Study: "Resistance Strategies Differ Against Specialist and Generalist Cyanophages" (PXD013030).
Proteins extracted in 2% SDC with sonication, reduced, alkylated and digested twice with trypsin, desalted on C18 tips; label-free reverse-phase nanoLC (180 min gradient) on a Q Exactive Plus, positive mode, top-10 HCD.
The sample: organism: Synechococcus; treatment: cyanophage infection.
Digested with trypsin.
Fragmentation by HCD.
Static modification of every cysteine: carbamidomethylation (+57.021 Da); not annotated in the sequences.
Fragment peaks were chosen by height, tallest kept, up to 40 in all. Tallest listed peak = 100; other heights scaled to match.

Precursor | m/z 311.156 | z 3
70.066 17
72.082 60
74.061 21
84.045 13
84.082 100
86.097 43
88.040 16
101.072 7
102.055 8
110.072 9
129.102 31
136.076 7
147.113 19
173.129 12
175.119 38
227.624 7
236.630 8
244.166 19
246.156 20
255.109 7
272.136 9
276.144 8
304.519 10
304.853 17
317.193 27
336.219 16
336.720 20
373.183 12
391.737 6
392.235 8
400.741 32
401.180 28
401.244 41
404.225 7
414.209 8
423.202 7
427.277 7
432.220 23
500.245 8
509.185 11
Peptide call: DREVDAAR (0.90)
Modifications: none | Formula: C36H62N14O15 | Theoretical neutral mass: 930.4519 Da | Share of listed intensity explained: 36% | Bonds covered: 6 of 7 | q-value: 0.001 | Measured neutral mass: 930.446 Da
Assigned peaks:
70.066 17 ?
72.082 60 immonium V
74.061 21 ?
84.045 13 immonium E-H2O
84.082 100 ?
86.097 43 ?
88.040 16 a1
101.072 7 ?
102.055 8 immonium E
110.072 9 ?
129.102 31 ?
136.076 7 ?
147.113 19 ?
173.129 12 ?
175.119 38 y1
227.624 7 ?
236.630 8 ?
244.166 19 ?
246.156 20 y2
255.109 7 b2-NH3
272.136 9 b2
276.144 8 ?
304.519 10 ?
304.853 17 ?
317.193 27 y3
336.219 16 ?
336.720 20 ?
373.183 12 a3
391.737 6 ?
392.235 8 ?
400.741 32 ?
401.180 28 b3
401.244 41 ?
404.225 7 ?
414.209 8 y4-H2O
423.202 7 ?
427.277 7 ?
432.220 23 y4
500.245 8 b4
509.185 11 ?